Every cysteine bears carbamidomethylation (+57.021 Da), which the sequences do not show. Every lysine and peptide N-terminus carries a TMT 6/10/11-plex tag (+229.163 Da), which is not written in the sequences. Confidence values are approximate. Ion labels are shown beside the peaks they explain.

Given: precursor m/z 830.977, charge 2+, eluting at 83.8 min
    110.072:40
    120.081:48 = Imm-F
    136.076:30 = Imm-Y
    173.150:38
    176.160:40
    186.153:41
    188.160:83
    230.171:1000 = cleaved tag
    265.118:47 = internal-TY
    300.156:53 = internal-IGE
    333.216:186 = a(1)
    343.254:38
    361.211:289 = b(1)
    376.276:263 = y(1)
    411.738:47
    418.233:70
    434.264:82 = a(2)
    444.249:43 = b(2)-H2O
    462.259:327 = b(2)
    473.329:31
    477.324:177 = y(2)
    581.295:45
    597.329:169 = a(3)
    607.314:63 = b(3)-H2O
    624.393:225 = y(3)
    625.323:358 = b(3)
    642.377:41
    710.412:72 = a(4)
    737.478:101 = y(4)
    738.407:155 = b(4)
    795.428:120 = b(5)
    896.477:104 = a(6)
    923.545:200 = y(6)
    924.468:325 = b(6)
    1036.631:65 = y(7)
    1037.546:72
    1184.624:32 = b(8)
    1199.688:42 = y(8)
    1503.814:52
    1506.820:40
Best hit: MTYIGEIFTK (confidence 99%)
Mods: only the fixed ones
Molecular formula: C72[13C]8H127N13[15N]2O20S
Calculated mass: 1659.9312 Da
Share of listed intensity explained: 87%
Cleavages seen: 9 of 9
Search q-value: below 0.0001
Measured neutral mass: 1659.939 Da
Order not fixed by the main ion series: none

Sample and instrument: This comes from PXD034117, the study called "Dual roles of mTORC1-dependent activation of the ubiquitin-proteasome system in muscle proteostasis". Sample from Mus musculus. Sample conditions: material: skeletal muscle. Protease: trypsin. Instrument = Q Exactive HF.